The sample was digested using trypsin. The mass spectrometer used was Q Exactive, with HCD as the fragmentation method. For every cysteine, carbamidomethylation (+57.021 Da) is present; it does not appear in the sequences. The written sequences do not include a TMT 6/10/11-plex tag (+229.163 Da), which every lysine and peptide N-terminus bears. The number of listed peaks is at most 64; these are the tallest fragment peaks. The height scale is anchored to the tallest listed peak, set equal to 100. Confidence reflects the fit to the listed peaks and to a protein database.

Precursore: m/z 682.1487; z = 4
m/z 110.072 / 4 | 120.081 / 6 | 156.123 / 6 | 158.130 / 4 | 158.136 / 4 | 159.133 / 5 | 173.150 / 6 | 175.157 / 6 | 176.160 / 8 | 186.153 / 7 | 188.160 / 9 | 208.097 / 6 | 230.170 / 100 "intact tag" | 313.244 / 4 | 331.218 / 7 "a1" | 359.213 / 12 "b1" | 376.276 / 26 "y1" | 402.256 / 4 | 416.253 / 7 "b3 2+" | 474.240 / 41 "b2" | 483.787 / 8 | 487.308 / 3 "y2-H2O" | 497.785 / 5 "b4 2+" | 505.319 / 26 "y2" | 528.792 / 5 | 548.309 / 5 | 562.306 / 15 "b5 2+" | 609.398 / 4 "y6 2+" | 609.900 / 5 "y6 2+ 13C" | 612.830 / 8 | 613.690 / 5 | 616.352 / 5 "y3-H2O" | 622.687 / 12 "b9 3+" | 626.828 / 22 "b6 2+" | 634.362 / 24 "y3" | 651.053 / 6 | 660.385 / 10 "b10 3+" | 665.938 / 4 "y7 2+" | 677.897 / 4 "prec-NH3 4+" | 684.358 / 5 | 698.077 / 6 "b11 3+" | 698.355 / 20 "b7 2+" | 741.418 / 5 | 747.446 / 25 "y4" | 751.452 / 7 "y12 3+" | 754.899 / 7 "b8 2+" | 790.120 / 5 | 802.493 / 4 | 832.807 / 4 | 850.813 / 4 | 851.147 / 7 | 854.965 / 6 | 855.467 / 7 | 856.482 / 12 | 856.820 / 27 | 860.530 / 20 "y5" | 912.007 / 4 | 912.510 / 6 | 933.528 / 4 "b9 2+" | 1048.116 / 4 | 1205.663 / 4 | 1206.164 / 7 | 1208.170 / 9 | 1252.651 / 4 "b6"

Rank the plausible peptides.
1) EDKYEEE[Methyl]IKLLEEK, probability 90%

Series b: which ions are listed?
b1, b2, b3, b4, b5, b6, b7, b8, b9, b10 and b11.

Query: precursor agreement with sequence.
Against the calculated m/z of 682.1475, the error is +1.8 ppm.

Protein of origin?
Tropomyosin beta chain (Tpm2, P58774), residues 218 to 231.